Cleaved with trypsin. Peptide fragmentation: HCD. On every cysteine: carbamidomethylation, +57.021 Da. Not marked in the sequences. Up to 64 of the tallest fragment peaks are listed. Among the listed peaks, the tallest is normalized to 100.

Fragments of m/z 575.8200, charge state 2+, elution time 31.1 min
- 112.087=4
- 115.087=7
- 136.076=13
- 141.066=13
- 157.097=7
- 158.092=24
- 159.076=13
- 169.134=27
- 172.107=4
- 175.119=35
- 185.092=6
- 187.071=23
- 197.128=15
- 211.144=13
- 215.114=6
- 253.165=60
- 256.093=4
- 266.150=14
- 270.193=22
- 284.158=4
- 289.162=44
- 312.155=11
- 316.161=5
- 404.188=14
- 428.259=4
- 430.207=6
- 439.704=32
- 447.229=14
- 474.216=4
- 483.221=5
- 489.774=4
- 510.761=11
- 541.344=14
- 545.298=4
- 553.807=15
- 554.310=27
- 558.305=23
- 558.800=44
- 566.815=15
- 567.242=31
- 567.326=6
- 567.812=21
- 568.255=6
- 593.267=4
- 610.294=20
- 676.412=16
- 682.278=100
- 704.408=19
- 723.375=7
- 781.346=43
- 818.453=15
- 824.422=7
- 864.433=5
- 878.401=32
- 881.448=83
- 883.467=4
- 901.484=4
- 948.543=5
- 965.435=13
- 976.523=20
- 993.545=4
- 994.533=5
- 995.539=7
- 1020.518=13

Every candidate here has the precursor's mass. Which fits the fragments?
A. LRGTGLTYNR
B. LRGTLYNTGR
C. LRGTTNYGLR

(B)
The b and y ion matches total 8 for A, 12 for B and 7 for C.

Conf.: secure, 99%
Peak identities:
imm R-NH3: 112.087
imm Y: 136.076
y1-NH3: 158.092
y1: 175.119
y2-NH3: 215.114
b2-NH3: 253.165
b2: 270.193
y3-NH3: 316.161
b4: 428.259
y4-NH3: 430.207
y4: 447.229
y9-NH3++: 510.761
b5: 541.344
p-H2O++: 566.815
y5-NH3: 593.267
y5: 610.294
a6: 676.412
b6: 704.408
y6: 723.375
b7: 818.453
y7: 824.422
y8-NH3: 864.433
y8: 881.448
b8-H2O: 901.484
b9: 976.523
y9-NH3: 1020.518